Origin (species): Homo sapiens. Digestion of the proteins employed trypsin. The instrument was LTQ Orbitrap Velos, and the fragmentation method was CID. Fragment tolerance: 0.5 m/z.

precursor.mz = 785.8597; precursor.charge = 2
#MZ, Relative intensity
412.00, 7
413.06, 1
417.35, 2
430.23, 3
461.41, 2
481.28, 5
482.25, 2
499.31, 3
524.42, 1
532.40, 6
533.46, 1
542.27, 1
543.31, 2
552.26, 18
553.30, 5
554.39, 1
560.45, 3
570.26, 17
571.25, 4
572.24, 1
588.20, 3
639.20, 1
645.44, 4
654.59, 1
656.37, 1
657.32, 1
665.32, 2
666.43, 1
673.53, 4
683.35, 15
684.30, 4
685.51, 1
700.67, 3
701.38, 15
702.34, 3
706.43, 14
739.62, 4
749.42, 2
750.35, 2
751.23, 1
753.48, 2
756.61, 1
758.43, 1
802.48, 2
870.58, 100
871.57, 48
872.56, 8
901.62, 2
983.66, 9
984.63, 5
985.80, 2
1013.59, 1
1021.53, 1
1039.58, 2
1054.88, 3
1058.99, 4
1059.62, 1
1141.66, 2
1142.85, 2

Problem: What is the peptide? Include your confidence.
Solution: EGY(+79.97)SALPQLDIER (0.99)

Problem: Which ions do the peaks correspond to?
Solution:
| m/z | ion |
|---|---|
| 430.23 | b3 |
| 499.31 | b4-H2O |
| 532.40 | y4 |
| 533.46 | y4 iso1 |
| 570.26 | b5-H2O |
| 588.20 | b5 |
| 645.44 | y5 |
| 683.35 | b6-H2O |
| 684.30 | b6-H2O iso1 |
| 701.38 | b6 |
| 702.34 | b6 iso1 |
| 870.58 | y7 |
| 871.57 | y7 iso1 |
| 983.66 | y8 |
| 984.63 | y8 iso1 |
| 1039.58 | b9 |

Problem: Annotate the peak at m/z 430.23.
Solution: m/z 430.23 is labelled b3, which refers to the first 3 residues (EGY), charge 1+.

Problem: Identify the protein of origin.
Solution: Serine--tRNA ligase, mitochondrial (SARS2, Q9NP81), residues 50 to 62.

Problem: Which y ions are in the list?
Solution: y4, y5, y7 and y8.